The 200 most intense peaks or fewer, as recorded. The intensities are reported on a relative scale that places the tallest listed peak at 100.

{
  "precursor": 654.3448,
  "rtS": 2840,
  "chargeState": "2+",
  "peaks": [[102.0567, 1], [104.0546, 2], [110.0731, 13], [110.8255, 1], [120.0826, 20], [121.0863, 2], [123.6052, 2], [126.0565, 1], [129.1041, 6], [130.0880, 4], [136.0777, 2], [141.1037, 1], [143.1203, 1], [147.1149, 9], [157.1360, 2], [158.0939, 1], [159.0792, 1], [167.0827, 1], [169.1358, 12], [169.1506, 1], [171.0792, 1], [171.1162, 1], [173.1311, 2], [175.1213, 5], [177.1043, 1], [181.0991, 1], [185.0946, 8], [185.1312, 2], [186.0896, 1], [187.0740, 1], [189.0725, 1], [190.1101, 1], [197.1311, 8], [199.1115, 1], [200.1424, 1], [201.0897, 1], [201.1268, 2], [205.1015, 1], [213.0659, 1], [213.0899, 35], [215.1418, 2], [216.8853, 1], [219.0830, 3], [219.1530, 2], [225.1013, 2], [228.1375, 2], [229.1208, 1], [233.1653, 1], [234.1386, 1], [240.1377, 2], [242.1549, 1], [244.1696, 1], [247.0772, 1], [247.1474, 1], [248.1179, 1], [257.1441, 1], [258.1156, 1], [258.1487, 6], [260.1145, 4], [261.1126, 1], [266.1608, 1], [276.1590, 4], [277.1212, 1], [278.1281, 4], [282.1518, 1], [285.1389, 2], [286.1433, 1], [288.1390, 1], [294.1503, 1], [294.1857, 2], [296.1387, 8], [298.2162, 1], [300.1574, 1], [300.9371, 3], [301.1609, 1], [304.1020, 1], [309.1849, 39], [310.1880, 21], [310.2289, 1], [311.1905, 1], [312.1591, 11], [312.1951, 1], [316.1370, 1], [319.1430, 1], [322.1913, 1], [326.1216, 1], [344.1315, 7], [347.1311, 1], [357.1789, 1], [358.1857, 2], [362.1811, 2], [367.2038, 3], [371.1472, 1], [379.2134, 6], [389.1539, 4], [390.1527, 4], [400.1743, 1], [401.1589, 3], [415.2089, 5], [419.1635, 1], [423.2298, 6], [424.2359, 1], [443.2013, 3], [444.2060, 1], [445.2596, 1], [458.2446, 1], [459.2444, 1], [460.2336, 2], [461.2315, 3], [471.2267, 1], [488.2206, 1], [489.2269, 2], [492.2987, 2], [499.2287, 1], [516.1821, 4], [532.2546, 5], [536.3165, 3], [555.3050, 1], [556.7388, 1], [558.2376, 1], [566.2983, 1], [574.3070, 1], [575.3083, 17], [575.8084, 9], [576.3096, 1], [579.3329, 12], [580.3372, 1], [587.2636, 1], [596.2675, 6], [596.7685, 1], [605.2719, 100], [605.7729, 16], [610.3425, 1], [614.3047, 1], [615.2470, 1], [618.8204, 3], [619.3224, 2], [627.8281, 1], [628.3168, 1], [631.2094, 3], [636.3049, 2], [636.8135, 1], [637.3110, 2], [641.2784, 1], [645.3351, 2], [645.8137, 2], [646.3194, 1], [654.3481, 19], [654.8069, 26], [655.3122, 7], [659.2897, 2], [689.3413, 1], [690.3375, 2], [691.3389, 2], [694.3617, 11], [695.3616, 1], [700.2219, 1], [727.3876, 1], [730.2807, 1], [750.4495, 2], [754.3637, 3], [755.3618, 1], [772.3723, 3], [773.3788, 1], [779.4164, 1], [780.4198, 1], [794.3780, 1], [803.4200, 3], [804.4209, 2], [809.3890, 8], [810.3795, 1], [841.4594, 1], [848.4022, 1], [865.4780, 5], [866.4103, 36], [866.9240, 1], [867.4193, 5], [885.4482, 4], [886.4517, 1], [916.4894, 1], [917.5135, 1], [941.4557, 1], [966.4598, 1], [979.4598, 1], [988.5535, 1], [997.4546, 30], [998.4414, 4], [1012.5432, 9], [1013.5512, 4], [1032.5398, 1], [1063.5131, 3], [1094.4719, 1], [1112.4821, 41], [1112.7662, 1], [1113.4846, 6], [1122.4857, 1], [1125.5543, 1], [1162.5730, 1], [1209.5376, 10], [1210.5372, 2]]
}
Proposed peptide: ASHFDTILFEK (0.99)
PTMs: none
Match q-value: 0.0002
Protein match: ATP-dependent helicase/nuclease subunit A (addA, A0AAW9JRN0)
Position in protein: 700-710
Protein's organism: Carnobacterium maltaromaticum
Measured neutral mass: 1306.675 Da
Stretches of unproven order: none
Interpreted peaks: 120.08 is imm F | 654.35 is prec++ | 575.31 is y9++ | 110.07 is imm H | 1012.54 is y8 | 147.11 is y1 | 575.81 is y9++ M+1 | 296.14 is b3 | 423.23 is y3 | 129.10 is y1-H2O | 258.15 is y2-H2O | 865.48 is y7 | 276.16 is y2 | 1013.55 is y8 M+1 | 278.13 is b3-H2O | 130.09 is y1-NH3 | 772.37 is b7 | 754.36 is b7-H2O | 536.32 is y4 | 618.82 is y10++ | 659.29 is b6 | 121.09 is imm F M+1 | 645.34 is prec-H2O++ | 750.45 is y6 | 619.32 is y10++ M+1 | 558.24 is b5 | 576.31 is y9++ M+2 | 641.28 is b6-H2O | 102.06 is imm E | 773.38 is b7 M+1 | 424.24 is y3 M+1 | 159.08 is b2 | 566.30 is y9-H2O++ | 755.36 is b7-H2O M+1

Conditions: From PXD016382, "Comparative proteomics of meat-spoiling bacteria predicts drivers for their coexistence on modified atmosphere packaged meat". Sample conditions: material: bacterial cells; medium: meat simulation medium; time: exponential growth phase. Peptides were produced with trypsin as the protease. The instrument in this experiment was Q Exactive HF-X; ions were fragmented by HCD.